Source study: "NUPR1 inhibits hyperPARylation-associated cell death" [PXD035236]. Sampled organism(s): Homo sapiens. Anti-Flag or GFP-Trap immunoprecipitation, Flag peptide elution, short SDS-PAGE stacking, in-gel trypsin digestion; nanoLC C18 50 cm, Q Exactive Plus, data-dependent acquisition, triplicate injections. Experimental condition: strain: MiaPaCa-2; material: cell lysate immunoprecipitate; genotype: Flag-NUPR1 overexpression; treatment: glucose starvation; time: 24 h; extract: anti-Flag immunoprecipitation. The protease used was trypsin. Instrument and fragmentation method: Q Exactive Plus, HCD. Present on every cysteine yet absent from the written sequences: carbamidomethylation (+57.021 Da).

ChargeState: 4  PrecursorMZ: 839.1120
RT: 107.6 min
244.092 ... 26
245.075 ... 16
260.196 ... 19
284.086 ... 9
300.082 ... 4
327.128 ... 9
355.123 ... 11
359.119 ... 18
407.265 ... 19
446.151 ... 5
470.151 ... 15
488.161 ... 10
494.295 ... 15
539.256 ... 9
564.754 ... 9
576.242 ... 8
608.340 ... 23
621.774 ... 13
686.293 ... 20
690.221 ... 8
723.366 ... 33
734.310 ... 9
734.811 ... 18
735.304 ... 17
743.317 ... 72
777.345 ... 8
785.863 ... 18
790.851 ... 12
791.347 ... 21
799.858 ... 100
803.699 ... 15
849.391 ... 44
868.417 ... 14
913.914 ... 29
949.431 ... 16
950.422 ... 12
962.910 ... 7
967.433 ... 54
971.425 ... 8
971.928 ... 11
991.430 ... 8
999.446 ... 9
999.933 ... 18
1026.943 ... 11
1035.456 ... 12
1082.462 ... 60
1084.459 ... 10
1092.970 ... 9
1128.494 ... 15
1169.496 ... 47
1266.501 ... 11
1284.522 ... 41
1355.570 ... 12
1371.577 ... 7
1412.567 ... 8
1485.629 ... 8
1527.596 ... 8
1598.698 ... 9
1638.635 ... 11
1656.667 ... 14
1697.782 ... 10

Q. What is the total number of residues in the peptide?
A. A total of 30 residues.

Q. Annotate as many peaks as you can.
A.
- b14^2, 799.858
- b13^2, 743.317
- y9, 1082.462
- y8, 967.433
- y10, 1169.496
- b15^2, 849.391
- y11, 1284.522
- y6, 723.366
- b16^2, 913.914
- internal-EN, 244.092
- y5, 608.340
- b14-NH3^2, 791.347
- b12^2, 686.293
- y2, 260.196
- y3, 407.265
- internal-N[+0.9840]GAD, 359.119
- b18^2, 999.933
- b13-NH3^2, 734.811
- y8-H2O, 949.431
- internal-EN[+0.9840], 245.075
- b10, 1128.494
- y4, 494.295
- b8, 868.417
- y15, 1656.667
- b11^2, 621.774
- b14-H2O^2, 790.851
- y8-NH3, 950.422
- b19^2, 1035.456
- y12, 1355.570
- y15-H2O, 1638.635
- b17^2 isotope, 971.928
- b19-NH3^2, 1026.943
- y11-H2O, 1266.501
- b15, 1697.782
- b20-NH3^2, 1084.459
- b9, 999.446
- b5, 539.256
- b20^2, 1092.970
- b14, 1598.698
- b10^2, 564.754
- b13-H2O^2, 734.310
- y10-H2O^2, 576.242
- y14, 1527.596
- y13, 1412.567
- b17^2, 971.425
- b13, 1485.629
- b18-NH3^2, 991.430
- b12, 1371.577
- b17-NH3^2, 962.910

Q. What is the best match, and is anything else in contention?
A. SKEGHSLEMENENLVEN[+0.9840]GADSDEDDNSFLK (0.99)